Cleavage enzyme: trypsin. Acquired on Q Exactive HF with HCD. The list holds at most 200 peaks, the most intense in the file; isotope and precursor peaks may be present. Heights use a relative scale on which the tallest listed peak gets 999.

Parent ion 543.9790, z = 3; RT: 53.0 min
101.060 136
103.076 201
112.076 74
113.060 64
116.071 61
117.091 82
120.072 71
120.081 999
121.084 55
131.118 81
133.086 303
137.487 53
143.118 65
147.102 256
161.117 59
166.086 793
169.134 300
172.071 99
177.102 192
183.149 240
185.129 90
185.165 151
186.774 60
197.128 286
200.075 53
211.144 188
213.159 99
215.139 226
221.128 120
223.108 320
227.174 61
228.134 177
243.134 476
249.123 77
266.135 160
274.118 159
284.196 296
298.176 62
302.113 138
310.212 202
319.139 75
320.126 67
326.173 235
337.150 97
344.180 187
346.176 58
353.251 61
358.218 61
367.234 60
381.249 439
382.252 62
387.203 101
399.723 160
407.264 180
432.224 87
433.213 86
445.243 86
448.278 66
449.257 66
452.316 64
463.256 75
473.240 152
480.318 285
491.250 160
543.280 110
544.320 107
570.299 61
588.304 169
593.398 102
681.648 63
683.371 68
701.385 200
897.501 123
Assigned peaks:
y1 166.086
y2 223.108
y3 337.150
b2 243.134
b3 344.180
b4 491.250
b5 588.304
b6 701.385
b8 897.501
y3-H2O 319.139
y3-NH3 320.126
y4-H2O 432.224
y4-NH3 433.213
b3-H2O 326.173
b4-H2O 473.240
b6-H2O 683.371
a2 215.139
a4 463.256
internal-VIA 284.196
internal-LPV 310.212
internal-TFP 346.176
internal-PVIA 381.249
internal-PLPV 407.264
internal-PVIAV 480.318
internal-PVIAVI 593.398
F immonium 120.081
F immonium iso1 121.084
internal-PVIA iso1 382.252
Proposed sequence: IETFPLPVIAVINGF - 0.99
PTMs: none; Molecular formula: C80H124N16O20; Monoisotopic mass: 1628.9178 Da; Cleavages seen: 9 of 14; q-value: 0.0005; Peptide ends: one end was not made by the enzyme; Residues the ladder does not order: I1-E2, P7-V8, I9-I12